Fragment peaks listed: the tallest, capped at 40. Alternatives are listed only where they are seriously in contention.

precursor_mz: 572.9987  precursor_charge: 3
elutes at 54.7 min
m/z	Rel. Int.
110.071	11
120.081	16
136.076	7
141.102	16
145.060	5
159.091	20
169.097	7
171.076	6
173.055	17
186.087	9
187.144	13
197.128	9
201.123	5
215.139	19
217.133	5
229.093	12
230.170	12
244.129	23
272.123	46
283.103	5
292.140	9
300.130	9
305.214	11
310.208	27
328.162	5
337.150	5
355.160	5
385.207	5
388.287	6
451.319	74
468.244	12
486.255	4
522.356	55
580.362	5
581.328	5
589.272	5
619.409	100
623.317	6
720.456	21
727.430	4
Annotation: 451.319 y1, 522.356 y2, 619.409 y3, 310.208 y3²⁺, 720.456 y4, 173.055 b2, 272.123 b3, 385.207 b4, 486.255 b5, 468.244 b5-H2O, 581.328 b6-H2O, 145.060 a2, 244.129 a3, 141.102 int PA-CO, 169.097 int PA, 186.087 int AN, 187.144 int LT-CO, 197.128 int LT-H2O, 201.123 int VT, 215.139 int LT, 229.093 int NN, 300.130 int ANN, 328.162 int NNV, 305.214 cleaved tag
Assignment: DGVLTLANNVTPAK(+304.21) (confidence 0.99)
Modified residues: a TMTpro tag on K14
Precursor mass error: +0.0 ppm
Intensity explained: 80%
Backbone bonds with an ion: 8 of 13
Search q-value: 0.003
Protein: Microtubule-associated protein 4 (MAP4, P27816)
Location: 561-574
Taxon: Homo sapiens
Neutral mass: 1715.974 Da

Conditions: The sample was sourced from Homo sapiens. Experimental condition: strain: PC3; fraction: 8. Protein cleavage by trypsin. Acquired on Q Exactive with HCD.